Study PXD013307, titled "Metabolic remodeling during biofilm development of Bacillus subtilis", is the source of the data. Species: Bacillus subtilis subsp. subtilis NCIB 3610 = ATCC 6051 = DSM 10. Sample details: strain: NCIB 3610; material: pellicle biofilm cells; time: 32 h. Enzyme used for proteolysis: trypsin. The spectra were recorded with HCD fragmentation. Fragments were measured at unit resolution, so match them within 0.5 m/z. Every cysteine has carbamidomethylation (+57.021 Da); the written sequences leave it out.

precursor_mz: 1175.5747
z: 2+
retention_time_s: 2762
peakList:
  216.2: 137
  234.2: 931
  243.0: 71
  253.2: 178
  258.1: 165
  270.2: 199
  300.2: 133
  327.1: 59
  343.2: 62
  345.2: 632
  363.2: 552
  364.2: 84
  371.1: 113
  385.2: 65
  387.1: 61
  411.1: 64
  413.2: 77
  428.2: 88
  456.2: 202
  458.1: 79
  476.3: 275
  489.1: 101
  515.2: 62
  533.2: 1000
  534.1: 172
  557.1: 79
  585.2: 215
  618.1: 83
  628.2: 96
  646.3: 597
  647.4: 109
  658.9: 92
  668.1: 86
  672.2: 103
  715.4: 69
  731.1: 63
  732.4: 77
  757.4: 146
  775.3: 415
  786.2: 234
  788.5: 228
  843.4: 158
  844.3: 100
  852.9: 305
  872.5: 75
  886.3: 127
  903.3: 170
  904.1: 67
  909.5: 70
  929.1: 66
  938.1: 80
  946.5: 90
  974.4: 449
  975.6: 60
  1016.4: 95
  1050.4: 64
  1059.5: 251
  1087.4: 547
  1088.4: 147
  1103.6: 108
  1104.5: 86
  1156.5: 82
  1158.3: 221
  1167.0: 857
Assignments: y_2 = 234.2, y_3 = 363.2, y_4 = 476.3, y_5 = 533.2, y_6 = 646.3, y_7 = 775.3, y_8 = 903.3, y_9 = 1016.4, y_10 = 1103.6, b_2 = 270.2, b_3 = 327.1, b_4 = 456.2, b_5 = 585.2, b_6 = 672.2, b_7 = 786.2, b_8 = 843.4, b_9 = 974.4, b_10 = 1087.4, b_14 2+ = 788.5, b_15 2+ = 852.9, b_16 2+ = 909.5, y_4-H2O = 458.1, y_5-H2O = 515.2, y_7-H2O = 757.4, y_8-NH3 = 886.3, b_2-NH3 = 253.2, a_4 = 428.2, y_3 M+1 = 364.2, y_5 M+1 = 534.1, y_6 M+1 = 647.4, b_8 M+1 = 844.3, b_9 M+1 = 975.6, b_10 M+1 = 1088.4, y_10 M+1 = 1104.5
Potential peptides:
#1 LRGEESNGMICSLQELGIESK, secure
Modifications: only the fixed ones | Formula: C96H164N28O36S2 | Bond coverage: 18 of 20 | Species: Bacillus subtilis | Measured neutral mass: 2349.135 Da | Residues the ladder does not order: L1-R2, S20-K21